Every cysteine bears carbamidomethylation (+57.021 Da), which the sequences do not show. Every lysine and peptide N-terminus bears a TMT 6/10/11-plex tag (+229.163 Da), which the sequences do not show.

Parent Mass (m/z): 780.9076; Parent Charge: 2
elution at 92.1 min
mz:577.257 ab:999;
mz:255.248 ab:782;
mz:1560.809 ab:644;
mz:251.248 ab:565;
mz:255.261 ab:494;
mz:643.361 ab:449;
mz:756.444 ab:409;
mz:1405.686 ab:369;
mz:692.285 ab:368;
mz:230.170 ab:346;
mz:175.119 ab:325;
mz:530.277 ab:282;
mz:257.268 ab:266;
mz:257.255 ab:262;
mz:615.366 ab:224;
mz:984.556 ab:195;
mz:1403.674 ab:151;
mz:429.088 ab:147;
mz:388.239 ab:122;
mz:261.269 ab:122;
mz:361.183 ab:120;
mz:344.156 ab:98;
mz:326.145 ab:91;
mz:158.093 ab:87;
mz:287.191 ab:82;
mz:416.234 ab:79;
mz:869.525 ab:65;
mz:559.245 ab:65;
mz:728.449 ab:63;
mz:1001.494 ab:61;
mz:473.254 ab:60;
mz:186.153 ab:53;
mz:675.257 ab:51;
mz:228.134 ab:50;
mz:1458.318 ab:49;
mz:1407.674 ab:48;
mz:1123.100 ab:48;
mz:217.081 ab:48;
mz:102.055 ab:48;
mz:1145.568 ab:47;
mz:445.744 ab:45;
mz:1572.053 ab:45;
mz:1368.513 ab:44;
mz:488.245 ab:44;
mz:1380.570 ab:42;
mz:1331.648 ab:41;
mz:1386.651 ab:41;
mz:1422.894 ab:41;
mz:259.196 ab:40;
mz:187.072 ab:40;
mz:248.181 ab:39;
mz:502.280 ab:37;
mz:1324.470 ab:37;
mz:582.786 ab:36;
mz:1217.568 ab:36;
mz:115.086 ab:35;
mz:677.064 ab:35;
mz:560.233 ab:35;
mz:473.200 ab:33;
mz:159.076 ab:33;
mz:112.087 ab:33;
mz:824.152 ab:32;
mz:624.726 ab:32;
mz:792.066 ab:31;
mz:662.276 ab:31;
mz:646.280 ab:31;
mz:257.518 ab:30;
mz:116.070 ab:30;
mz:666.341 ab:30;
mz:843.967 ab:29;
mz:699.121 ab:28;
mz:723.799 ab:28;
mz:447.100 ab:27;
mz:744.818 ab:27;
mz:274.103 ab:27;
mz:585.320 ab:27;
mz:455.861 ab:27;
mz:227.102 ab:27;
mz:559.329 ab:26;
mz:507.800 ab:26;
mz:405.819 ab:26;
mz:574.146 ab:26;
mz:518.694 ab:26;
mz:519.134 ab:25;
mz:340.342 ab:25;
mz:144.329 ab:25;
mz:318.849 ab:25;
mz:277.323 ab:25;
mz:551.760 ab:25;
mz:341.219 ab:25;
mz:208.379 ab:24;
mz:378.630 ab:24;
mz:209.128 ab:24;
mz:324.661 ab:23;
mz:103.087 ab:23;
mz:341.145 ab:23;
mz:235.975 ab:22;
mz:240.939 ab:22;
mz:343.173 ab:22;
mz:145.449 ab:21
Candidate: GEGGILIN(+0.98)SEGER
Match confidence: confident
Alternative assignments: none
Theoretical neutral mass: 1559.7994 Da; Error: +0.8 ppm; Share of listed intensity explained: 52%; Cleavages seen: 10 of 12; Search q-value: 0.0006; From protein: Succinate dehydrogenase [ubiquinone] flavoprotein subunit, mitochondrial (A0A3Q2DQ87); Protein's organism: Cyprinodon variegatus; Residues the ladder does not order: S9-E10, G11-E12
Peak labels:
E immonium 102.055
R-NH3 immonium 112.087
y(1)-NH3 158.093
y(1) 175.119
internal GGI 228.134
tag ion 230.170
a(1) 259.196
internal SEG 274.103
b(1) 287.191
internal GGIL 341.219
y(3)-H2O 343.173
y(3)-NH3 344.156
y(3) 361.183
a(2) 388.239
b(2) 416.234
y(4)-NH3 473.200
b(3) 473.254
a(4) 502.280
b(4) 530.277
y(5)-H2O 559.245
y(5)-NH3 560.233
y(5) 577.257
a(5) 615.366
b(5) 643.361
y(6)-NH3 675.257
y(6) 692.285
a(6) 728.449
b(6) 756.444
b(7) 869.525
b(8) 984.556
y(11) 1145.568
precursor 1560.809

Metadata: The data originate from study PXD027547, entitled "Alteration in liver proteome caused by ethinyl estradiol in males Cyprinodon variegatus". The sample analysed here came from Cyprinodon variegatus. Sample conditions: run type: fraction series; material: liver; sex: male; TMT mix: 5 ethinyl estradiol 100 ng/L pools and 5 solvent control (DMSO) pools; time: 7 days exposure. The digesting enzyme was trypsin. Recorded on LTQ Orbitrap Elite.